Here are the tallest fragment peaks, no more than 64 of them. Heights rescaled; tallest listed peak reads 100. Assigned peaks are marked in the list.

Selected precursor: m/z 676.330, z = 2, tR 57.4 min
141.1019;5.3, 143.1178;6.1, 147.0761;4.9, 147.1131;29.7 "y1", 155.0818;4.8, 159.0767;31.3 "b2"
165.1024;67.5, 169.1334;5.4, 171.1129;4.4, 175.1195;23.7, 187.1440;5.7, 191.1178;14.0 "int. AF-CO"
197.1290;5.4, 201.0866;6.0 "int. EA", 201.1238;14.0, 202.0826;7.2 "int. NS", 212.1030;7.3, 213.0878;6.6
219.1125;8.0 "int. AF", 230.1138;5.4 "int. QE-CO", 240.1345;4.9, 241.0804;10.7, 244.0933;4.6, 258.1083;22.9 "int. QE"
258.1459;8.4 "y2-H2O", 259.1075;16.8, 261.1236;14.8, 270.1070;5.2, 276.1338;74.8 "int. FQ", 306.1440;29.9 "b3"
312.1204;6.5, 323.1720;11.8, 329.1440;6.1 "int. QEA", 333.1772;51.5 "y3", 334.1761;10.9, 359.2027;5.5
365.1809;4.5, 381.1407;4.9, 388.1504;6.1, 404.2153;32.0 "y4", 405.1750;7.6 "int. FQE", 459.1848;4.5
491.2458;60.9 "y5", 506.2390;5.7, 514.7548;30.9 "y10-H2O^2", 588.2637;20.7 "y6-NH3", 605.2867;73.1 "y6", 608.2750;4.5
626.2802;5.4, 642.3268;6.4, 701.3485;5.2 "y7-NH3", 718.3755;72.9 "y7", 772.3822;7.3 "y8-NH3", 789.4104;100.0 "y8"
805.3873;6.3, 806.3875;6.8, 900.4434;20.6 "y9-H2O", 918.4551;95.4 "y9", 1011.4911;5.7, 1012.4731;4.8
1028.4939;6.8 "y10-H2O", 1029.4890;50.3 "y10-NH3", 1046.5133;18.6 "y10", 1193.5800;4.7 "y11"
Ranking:
* SAFQEALNSAGEK - 0.99
PTMs: none
Chemical formula: C57H90N16O22
Explained intensity: 74%
Bond coverage: 10 of 12
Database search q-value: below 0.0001
Protein: Thioredoxin (TXN, O97508)
Protein positions: 9-21
Protein's organism: Equus caballus
Neutral mass: 1350.645 Da
Order not shown by the fragments: S1-A2, G11-E12

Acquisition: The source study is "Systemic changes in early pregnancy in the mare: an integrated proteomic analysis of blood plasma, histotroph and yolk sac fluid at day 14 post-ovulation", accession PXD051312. Species sampled: Equus caballus. Protein digestion was performed with trypsin. Fragmentation | HCD.